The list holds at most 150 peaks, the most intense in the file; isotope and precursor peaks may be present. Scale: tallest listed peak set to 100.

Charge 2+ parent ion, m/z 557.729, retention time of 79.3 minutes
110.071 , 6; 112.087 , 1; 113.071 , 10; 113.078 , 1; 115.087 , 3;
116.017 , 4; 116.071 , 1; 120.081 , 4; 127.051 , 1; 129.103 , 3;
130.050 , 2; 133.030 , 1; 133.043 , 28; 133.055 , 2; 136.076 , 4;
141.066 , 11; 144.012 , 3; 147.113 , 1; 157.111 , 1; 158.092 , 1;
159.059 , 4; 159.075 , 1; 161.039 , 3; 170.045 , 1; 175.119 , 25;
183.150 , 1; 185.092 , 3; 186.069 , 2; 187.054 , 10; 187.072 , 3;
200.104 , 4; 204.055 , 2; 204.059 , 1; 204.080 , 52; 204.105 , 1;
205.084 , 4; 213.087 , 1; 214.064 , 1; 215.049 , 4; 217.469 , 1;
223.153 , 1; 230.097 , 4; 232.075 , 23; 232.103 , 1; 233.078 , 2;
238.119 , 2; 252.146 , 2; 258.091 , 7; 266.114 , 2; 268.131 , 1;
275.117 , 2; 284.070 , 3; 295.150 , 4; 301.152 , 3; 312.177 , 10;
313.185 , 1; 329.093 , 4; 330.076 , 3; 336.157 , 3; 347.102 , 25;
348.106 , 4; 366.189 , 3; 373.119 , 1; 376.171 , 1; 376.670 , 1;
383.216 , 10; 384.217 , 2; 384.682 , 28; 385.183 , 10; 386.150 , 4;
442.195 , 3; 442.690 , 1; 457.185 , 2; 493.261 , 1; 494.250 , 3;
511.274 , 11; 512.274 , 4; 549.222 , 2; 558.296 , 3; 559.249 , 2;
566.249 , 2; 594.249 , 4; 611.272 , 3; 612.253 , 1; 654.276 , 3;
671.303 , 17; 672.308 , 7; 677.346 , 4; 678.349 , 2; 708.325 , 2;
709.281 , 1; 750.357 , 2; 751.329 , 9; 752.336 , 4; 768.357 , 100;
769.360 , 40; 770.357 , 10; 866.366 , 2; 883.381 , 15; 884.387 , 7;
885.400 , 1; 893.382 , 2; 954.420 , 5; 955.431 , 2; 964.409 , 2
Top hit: C(+57.02)ADPC(+57.02)QAHR 99%
Mods: carbamidomethylation on C1 and carbamidomethylation on C5
Monoisotopic mass: 1113.4444 Da
From protein: Uromodulin (UMOD, P07911)
Position in protein: 170-178
Precursor neutral mass: 1113.443 Da
Peptide ends: one end was not made by the enzyme
Annotated peaks: 175.12 y(1), 312.18 y(2), 383.22 y(3), 511.27 y(4), 671.30 y(5), 336.16 y(5)++, 768.36 y(6), 384.68 y(6)++, 883.38 y(7), 442.20 y(7)++, 954.42 y(8), 232.08 b(2), 347.10 b(3), 158.09 y(1)-NH3, 295.15 y(2)-NH3, 366.19 y(3)-NH3, 493.26 y(4)-H2O, 494.25 y(4)-NH3, 654.28 y(5)-NH3, 751.33 y(6)-NH3, 376.17 y(6)-NH3++, 214.06 b(2)-H2O, 329.09 b(3)-H2O, 133.04 a(1), 204.08 a(2), 159.08 int. AD-CO, 185.09 int. DP-CO, 187.07 int. AD, 200.10 int. QA, 213.09 int. DP, 230.10 int. PC(+57.02)-CO, 258.09 int. PC(+57.02), 373.12 int. DPC(+57.02), 386.15 int. PC(+57.02)Q, 457.19 int. PC(+57.02)QA, 594.25 int. PC(+57.02)QAH, 110.07 H immonium, 112.09 R-NH3 immonium, 205.08 a(2) isotope, 233.08 b(2) isotope, 348.11 b(3) isotope, 376.67 y(6)-NH3++ isotope, 384.22 y(3) isotope, 385.18 y(6)++ isotope, 512.27 y(4) isotope, 672.31 y(5) isotope, 752.34 y(6)-NH3 isotope, 769.36 y(6) isotope, 770.36 y(6) 2nd isotope, 884.39 y(7) isotope, 955.43 y(8) isotope

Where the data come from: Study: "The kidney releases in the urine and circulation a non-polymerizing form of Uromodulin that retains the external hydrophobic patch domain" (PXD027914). The sample derives from Homo sapiens. Conditions of this sample: material: urine; method: Orbitrap Exploris 480, FAIMS 3 compensation voltages, 180 min gradient. The digest was prepared with trypsin. MS2 fragmentation method: HCD.